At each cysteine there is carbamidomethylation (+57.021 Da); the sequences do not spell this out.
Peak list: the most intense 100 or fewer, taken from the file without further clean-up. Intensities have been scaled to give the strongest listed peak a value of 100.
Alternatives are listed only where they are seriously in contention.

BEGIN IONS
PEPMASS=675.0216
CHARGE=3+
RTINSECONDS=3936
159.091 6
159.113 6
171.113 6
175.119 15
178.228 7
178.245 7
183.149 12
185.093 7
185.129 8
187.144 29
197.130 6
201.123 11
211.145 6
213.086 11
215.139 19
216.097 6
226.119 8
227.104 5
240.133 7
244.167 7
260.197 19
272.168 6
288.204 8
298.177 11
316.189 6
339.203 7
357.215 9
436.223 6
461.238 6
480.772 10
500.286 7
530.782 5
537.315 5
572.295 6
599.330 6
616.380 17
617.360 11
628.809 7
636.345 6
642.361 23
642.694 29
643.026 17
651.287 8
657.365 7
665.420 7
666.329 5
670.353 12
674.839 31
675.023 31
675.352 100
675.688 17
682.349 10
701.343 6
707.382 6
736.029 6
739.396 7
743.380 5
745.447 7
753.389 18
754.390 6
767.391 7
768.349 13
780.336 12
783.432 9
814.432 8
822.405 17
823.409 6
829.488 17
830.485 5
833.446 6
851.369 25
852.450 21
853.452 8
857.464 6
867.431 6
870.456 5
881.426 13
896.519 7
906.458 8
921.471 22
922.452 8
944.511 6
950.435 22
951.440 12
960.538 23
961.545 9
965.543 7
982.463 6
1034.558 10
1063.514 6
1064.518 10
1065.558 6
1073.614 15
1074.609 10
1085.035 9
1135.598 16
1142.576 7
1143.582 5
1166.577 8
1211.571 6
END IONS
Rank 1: RVS[+79.9663]EVEAVLSQKEVELK - 0.99
PTMs: phosphorylation on S3; Monoisotopic mass: 2022.0398 Da; Precursor mass error: +1.5 ppm; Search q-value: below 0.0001; Measured neutral mass: 2022.043 Da
Annotated peaks: 260.20 is y2, 339.20 is internal KEV-18, 357.22 is internal KEV, 480.77 is y8^2, 537.32 is y9^2, 642.36 is precursor-98^3, 642.69 is precursor-98^3+i, 643.03 is precursor-98^3+2i, 651.29 is b5, 675.02 is precursor^3, 682.35 is b6-98, 745.45 is y6, 753.39 is b7-98, 754.39 is b7-98+i, 780.34 is b6, 833.45 is b15-98^2, 851.37 is b7, 950.44 is b8, 951.44 is b8+i, 960.54 is y8, 961.55 is y8+i, 965.54 is b9-98, 1063.51 is b9, 1073.61 is y9, 1074.61 is y9+i

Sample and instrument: Source species: Mus musculus. The sample: strain: C57; material: sensorimotor cortex homogenate; treatment: monomeric alpha-synuclein (control); time: 3 months post-injection; extract: phosphopeptide enrichment (PolyMAC). The digest was prepared with trypsin. MS2 spectra: HCD, acquired on Orbitrap Fusion Lumos.